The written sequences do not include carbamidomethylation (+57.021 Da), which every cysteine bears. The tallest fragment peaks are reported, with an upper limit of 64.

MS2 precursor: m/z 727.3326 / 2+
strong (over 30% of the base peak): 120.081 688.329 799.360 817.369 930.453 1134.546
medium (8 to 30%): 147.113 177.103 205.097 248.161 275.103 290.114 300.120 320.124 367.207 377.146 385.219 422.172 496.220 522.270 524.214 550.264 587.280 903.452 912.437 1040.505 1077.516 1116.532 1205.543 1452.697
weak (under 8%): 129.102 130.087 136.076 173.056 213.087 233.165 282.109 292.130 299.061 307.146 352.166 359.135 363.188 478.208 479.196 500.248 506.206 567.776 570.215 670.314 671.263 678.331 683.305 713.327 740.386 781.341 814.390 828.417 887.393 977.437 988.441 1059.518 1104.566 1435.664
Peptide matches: {"DGFGFIETSDHTK": "99%"}
Precursor mass error: -1.0 ppm
Intensity explained: 73%
Peak identities: {"y1": 147.113, "y2": 248.161, "y3": 385.219, "y4": 500.248, "y5": 587.280, "y6": 688.329, "y7": 817.369, "y8": 930.453, "y9": 1077.516, "y10": 1134.546, "y10^2": 567.776, "b2": 173.056, "b3": 320.124, "b4": 377.146, "b5": 524.214, "y1-H2O": 129.102, "y1-NH3": 130.087, "y3-H2O": 367.207, "y6-H2O": 670.314, "y7-H2O": 799.360, "y8-H2O": 912.437, "y9-H2O": 1059.518, "y10-H2O": 1116.532, "b4-H2O": 359.135, "b5-H2O": 506.206, "a3": 292.130, "a5": 496.220, "internal GF-CO": 177.103, "internal GF": 205.097, "internal FGF": 352.166, "F immonium": 120.081}

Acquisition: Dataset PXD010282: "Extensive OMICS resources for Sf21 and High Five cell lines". Species listed for the study: Spodoptera frugiperda and Trichoplusia ni. Sample details: strain: High Five; material: cells; extract: tryptic peptides, high pH reversed-phase prefractionated; method: MaxQuant Andromeda peak list, HCD FTMS. Enzymatic digestion was performed using trypsin. Fragment m/z values are singly charged equivalents where a charge could be assigned, and as recorded otherwise.